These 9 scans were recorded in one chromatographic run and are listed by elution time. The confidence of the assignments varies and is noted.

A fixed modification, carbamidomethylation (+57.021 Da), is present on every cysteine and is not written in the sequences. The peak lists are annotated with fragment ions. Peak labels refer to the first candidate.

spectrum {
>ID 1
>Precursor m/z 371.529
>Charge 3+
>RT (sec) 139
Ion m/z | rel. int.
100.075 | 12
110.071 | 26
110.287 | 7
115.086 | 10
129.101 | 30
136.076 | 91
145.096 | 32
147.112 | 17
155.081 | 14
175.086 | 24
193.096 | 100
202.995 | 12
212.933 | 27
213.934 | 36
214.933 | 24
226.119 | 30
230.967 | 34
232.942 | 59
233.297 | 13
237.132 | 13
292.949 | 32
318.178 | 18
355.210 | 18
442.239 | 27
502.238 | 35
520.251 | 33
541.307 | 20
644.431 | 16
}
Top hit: unidentified
Measured neutral mass: 1111.565 Da

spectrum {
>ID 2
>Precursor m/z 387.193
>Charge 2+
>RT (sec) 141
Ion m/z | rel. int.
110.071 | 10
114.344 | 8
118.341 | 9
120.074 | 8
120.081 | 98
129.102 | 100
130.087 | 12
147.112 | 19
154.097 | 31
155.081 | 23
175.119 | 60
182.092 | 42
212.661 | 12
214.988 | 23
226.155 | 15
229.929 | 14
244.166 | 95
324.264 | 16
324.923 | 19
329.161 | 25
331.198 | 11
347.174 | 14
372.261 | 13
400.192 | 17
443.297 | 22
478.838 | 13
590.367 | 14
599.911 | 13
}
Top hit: no peptide assigned
Measured neutral mass: 772.371 Da

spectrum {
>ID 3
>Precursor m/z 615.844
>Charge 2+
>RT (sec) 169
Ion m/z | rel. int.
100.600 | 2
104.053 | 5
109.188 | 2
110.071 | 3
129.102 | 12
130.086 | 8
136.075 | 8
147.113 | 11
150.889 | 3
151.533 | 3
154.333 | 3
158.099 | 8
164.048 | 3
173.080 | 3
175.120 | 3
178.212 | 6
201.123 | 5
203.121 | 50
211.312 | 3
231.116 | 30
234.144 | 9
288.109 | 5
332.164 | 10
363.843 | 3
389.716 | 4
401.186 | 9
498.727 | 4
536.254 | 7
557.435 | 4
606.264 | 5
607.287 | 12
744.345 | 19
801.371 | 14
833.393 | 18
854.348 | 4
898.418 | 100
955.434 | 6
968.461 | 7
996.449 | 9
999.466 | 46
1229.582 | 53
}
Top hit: unknown
Measured neutral mass: 1229.673 Da

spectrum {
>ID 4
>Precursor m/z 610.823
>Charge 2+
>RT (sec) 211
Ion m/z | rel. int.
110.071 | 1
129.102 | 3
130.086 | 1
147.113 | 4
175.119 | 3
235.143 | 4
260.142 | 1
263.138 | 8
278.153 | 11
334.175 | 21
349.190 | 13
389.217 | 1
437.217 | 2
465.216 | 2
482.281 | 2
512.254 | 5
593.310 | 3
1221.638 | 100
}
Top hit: not identified
Measured neutral mass: 1219.631 Da

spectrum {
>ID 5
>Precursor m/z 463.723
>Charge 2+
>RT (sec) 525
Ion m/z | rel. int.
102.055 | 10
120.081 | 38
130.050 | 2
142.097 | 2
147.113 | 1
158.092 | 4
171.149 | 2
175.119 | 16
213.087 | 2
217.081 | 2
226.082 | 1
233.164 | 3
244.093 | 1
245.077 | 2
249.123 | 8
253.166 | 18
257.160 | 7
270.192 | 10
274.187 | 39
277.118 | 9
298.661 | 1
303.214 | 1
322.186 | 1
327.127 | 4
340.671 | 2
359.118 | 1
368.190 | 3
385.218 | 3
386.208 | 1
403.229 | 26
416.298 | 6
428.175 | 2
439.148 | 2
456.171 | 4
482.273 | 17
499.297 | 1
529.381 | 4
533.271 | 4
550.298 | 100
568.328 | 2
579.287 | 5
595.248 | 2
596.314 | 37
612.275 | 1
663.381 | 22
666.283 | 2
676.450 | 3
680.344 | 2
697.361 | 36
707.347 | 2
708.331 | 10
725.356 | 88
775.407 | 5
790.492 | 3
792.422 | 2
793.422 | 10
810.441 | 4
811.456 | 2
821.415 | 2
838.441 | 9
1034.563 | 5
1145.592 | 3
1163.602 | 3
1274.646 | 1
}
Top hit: no reliable match
Measured neutral mass: 925.431 Da

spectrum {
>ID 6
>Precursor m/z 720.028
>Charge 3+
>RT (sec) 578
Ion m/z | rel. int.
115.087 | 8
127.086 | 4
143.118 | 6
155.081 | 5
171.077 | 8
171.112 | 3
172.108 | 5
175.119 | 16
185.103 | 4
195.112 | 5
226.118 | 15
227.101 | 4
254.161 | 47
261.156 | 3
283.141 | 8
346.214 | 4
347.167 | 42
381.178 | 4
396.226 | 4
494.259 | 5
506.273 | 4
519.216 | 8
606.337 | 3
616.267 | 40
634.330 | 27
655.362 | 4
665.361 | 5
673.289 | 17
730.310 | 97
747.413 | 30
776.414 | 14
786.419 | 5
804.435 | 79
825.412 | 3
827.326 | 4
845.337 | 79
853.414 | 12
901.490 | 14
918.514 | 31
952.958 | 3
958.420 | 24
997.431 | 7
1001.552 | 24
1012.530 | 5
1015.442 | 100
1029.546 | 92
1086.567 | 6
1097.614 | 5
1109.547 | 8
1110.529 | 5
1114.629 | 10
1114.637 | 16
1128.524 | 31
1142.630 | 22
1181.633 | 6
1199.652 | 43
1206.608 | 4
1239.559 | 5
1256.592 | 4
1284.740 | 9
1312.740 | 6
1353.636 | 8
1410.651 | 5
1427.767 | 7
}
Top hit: none found
Measured neutral mass: 2157.062 Da

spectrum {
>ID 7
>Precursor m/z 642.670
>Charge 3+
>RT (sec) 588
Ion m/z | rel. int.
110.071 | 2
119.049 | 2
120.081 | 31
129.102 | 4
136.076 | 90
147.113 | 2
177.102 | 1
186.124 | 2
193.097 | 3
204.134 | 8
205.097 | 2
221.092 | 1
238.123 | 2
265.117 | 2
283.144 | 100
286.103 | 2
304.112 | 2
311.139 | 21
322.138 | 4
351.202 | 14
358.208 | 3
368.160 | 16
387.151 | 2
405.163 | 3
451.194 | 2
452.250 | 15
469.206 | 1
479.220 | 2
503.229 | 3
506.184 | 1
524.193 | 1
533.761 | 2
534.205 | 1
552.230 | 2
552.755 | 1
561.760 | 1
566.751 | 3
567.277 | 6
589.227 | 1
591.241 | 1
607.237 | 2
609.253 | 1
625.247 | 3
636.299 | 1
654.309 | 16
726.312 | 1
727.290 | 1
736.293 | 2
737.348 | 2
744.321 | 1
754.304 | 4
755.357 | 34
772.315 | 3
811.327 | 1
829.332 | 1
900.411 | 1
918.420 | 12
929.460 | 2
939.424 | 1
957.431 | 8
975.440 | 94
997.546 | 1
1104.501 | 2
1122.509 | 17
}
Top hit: not identified
Measured neutral mass: 1924.988 Da

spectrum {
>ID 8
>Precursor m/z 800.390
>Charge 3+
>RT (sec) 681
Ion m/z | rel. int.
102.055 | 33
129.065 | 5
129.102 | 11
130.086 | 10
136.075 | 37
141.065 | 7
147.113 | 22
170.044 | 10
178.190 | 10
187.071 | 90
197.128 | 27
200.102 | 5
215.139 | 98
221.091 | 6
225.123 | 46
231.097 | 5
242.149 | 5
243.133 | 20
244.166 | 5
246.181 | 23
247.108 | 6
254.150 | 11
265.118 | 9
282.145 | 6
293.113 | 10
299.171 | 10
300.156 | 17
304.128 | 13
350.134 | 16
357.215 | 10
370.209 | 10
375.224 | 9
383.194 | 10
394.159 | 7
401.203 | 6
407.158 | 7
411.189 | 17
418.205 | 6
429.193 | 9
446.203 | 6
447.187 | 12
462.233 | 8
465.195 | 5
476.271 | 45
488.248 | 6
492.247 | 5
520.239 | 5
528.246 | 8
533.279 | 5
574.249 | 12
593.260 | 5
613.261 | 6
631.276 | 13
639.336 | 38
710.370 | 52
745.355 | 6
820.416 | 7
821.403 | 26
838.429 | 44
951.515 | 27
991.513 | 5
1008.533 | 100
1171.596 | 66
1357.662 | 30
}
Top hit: no peptide assigned
Measured neutral mass: 2398.148 Da

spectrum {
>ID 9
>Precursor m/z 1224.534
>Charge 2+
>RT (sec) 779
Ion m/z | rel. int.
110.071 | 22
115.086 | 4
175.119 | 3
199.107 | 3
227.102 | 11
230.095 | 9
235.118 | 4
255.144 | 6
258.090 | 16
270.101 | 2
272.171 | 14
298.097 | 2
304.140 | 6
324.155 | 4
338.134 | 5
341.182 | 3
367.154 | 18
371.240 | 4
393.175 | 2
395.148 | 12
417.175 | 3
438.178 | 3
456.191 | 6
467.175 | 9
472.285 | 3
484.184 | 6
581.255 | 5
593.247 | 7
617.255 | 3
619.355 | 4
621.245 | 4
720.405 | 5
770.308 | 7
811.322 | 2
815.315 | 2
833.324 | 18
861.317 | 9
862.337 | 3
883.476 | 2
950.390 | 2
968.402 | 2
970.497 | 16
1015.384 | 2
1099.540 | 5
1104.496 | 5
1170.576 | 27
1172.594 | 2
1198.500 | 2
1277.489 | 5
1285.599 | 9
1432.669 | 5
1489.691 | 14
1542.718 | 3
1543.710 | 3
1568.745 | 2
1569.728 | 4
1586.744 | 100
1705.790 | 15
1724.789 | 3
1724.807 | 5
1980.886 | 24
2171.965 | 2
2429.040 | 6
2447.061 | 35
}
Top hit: not identified
Measured neutral mass: 2447.053 Da

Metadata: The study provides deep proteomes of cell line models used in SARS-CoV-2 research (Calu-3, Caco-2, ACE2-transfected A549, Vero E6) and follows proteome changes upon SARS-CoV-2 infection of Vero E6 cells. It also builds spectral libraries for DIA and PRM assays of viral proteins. Proteolysis was carried out with trypsin. Instrument of acquisition: Orbitrap Fusion Lumos.